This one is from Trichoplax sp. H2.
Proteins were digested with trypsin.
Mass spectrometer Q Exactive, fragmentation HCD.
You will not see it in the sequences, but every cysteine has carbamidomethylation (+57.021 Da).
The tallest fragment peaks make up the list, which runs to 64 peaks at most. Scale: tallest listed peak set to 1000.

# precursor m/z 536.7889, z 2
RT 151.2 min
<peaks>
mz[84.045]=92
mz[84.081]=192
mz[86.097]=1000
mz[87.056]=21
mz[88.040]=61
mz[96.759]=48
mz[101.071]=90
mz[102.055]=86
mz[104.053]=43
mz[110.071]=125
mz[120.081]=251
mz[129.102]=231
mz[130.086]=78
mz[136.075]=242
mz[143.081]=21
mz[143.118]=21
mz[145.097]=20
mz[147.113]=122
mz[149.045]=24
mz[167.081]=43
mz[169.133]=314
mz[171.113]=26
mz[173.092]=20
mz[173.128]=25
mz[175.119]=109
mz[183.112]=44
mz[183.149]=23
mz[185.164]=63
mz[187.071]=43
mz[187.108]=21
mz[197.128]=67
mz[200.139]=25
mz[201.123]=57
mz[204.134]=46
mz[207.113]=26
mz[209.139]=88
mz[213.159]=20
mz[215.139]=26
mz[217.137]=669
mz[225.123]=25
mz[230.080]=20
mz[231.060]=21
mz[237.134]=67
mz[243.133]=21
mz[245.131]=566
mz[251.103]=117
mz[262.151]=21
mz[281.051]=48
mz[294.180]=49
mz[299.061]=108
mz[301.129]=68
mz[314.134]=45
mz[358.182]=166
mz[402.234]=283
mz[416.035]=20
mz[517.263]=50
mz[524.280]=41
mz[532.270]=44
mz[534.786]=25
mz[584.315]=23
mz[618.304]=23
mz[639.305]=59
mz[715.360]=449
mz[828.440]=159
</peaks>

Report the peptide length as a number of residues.
The peptide is 10 residues long.

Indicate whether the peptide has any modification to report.
No modifications to list.

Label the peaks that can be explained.
y1 +K: 147.11
y2 +G: 204.13
y4 +PT: 402.23
y5 +D: 517.26
y6 +T: 618.30
y7 +P: 715.36
y7++: 358.18
y8 +L: 828.44
b2 +IM: 245.13
y1-H2O: 129.10
y1-NH3: 130.09
y2-NH3: 187.11
a2: 217.14
internal PTD: 314.13
immonium K-NH3: 84.08
immonium L/I: 86.10
immonium D: 88.04
immonium M: 104.05

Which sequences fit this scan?
IMLPTDPTGK (0.99)

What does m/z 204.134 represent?
Ion y2 is the peak at m/z 204.134: the last 2 residues (GK), charge 1+.

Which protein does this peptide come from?
30S ribosomal protein S3, chloroplastic (TRIADDRAFT_38207, B3S7B3, Trichoplax adhaerens), residues 189 to 198.